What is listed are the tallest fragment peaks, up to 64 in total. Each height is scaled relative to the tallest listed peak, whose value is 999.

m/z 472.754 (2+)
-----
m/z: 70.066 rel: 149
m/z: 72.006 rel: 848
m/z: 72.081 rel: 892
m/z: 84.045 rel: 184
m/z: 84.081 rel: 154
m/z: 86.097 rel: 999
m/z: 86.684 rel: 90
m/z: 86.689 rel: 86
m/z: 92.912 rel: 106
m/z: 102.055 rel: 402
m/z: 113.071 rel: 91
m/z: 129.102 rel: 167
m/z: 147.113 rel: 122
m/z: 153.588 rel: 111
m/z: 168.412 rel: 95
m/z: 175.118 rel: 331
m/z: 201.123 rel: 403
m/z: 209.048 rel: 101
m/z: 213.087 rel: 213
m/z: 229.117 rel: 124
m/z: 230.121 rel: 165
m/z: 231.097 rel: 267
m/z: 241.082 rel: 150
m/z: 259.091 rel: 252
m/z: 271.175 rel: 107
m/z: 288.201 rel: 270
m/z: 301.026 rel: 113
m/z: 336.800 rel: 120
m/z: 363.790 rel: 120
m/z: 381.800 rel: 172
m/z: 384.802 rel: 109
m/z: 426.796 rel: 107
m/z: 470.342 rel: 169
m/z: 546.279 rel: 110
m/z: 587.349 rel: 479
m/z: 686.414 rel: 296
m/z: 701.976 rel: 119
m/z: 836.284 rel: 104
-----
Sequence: EEVLGELR, 95%
Modified residues: none; Calculated monoisotopic mass: 943.4975 Da; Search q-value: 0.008; Protein match: Negative regulator of genetic competence ClpC/MecB (clpC, A0A0K2GD33); Precursor neutral mass: 943.493 Da; Order taken from the database: L4-E6
Fragment ions:
-----
m/z: 70.066 rel: 149 annotation: ?
m/z: 72.006 rel: 848 annotation: ?
m/z: 72.081 rel: 892 annotation: V immonium
m/z: 84.045 rel: 184 annotation: E-18 immonium
m/z: 84.081 rel: 154 annotation: ?
m/z: 86.097 rel: 999 annotation: L/I immonium
m/z: 86.684 rel: 90 annotation: ?
m/z: 86.689 rel: 86 annotation: ?
m/z: 92.912 rel: 106 annotation: ?
m/z: 102.055 rel: 402 annotation: a1
m/z: 113.071 rel: 91 annotation: ?
m/z: 129.102 rel: 167 annotation: ?
m/z: 147.113 rel: 122 annotation: ?
m/z: 153.588 rel: 111 annotation: ?
m/z: 168.412 rel: 95 annotation: ?
m/z: 175.118 rel: 331 annotation: y1
m/z: 201.123 rel: 403 annotation: int EV-28
m/z: 209.048 rel: 101 annotation: ?
m/z: 213.087 rel: 213 annotation: ?
m/z: 229.117 rel: 124 annotation: int EV
m/z: 230.121 rel: 165 annotation: ?
m/z: 231.097 rel: 267 annotation: a2
m/z: 241.082 rel: 150 annotation: b2-18
m/z: 259.091 rel: 252 annotation: b2
m/z: 271.175 rel: 107 annotation: y2-17
m/z: 288.201 rel: 270 annotation: y2
m/z: 301.026 rel: 113 annotation: ?
m/z: 336.800 rel: 120 annotation: ?
m/z: 363.790 rel: 120 annotation: ?
m/z: 381.800 rel: 172 annotation: ?
m/z: 384.802 rel: 109 annotation: ?
m/z: 426.796 rel: 107 annotation: ?
m/z: 470.342 rel: 169 annotation: ?
m/z: 546.279 rel: 110 annotation: ?
m/z: 587.349 rel: 479 annotation: y5
m/z: 686.414 rel: 296 annotation: y6
m/z: 701.976 rel: 119 annotation: ?
m/z: 836.284 rel: 104 annotation: ?
-----

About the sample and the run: Organism: Nitrospira moscoviensis. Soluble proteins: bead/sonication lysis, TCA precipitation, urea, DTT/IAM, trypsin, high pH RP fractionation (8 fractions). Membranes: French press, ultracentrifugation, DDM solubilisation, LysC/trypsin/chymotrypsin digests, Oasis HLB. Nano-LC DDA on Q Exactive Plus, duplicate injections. Enzymatic digestion was performed using trypsin.